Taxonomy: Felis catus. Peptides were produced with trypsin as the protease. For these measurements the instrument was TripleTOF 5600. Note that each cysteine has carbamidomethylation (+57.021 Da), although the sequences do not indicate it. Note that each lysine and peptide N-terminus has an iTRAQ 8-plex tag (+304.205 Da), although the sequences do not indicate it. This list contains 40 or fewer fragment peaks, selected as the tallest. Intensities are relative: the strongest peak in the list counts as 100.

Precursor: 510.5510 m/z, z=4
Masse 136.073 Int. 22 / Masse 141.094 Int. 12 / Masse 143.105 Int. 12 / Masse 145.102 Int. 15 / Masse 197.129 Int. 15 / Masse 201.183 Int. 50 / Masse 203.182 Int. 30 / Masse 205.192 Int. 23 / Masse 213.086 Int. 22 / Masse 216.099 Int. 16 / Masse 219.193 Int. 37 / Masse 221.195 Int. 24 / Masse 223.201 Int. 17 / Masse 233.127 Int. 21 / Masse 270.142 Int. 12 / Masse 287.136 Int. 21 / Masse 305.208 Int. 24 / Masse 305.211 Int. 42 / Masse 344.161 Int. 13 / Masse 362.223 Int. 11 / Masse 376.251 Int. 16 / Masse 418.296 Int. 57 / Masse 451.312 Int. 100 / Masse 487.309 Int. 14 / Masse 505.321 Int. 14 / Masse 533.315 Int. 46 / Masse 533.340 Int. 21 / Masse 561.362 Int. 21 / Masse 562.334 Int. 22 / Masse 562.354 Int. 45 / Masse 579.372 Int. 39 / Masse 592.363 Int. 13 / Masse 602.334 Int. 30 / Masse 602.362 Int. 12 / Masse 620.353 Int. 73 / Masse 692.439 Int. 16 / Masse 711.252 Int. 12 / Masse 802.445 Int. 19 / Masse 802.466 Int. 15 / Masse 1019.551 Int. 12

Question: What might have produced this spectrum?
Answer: IDSLSAQLSQLQK (confidence 99%)

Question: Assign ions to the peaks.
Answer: 305.208 whole tag, 418.296 b1, 451.312 y1, 505.321 a2, 533.315 b2, 561.362 y2-H2O, 562.354 y2-NH3, 579.372 y2, 592.363 a3, 602.334 b3-H2O, 620.353 b3, 802.445 y12-H2O²⁺, 802.466 b5-H2O, 1019.551 b7

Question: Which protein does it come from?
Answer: Lamin A/C (LMNA, A0ABI7X951), residues 299 to 311.

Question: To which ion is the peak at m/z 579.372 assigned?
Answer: Identity of m/z 579.372: y2 - the last 2 residues (QK), charge 1+.

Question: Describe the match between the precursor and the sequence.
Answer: The expected m/z is 510.5544, making the error -6.6 ppm.